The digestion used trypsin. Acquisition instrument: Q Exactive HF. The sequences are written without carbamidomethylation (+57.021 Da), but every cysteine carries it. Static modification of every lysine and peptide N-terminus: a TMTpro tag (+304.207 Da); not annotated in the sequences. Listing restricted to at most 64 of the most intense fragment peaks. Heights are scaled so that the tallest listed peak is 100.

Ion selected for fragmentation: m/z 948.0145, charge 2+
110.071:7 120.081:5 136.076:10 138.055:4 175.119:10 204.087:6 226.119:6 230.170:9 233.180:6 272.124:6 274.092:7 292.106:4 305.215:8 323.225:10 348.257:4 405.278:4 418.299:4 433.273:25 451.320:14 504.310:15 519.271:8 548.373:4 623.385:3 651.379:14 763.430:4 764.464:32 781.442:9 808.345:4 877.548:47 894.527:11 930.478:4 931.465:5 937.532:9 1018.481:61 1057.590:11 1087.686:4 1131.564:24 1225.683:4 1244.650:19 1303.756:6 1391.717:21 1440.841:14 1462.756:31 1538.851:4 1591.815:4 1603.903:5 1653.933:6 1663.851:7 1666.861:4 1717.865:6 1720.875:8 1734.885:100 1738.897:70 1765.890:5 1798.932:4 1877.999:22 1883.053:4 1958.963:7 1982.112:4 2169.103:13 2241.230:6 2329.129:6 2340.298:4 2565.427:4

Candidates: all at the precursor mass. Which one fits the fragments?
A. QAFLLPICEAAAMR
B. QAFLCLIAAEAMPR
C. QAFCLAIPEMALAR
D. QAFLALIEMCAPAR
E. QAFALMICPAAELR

A, sequence QAFLLPICEAAAMR. Count of matched b and y ions: 14 for A, 10 for B, 8 for C, 10 for D and 8 for E.

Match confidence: 0.99
Annotation: 120.081 -> F immonium, 175.119 -> y1, 272.124 -> EAA internal, 305.215 -> cleaved tag, 405.278 -> a1, 433.273 -> b1, 504.310 -> b2, 519.271 -> y5, 623.385 -> a3, 651.379 -> b3, 764.464 -> b4, 808.345 -> y7, 877.548 -> b5, 1018.481 -> y9, 1087.686 -> b7, 1131.564 -> y10, 1244.650 -> y11, 1391.717 -> y12, 1462.756 -> y13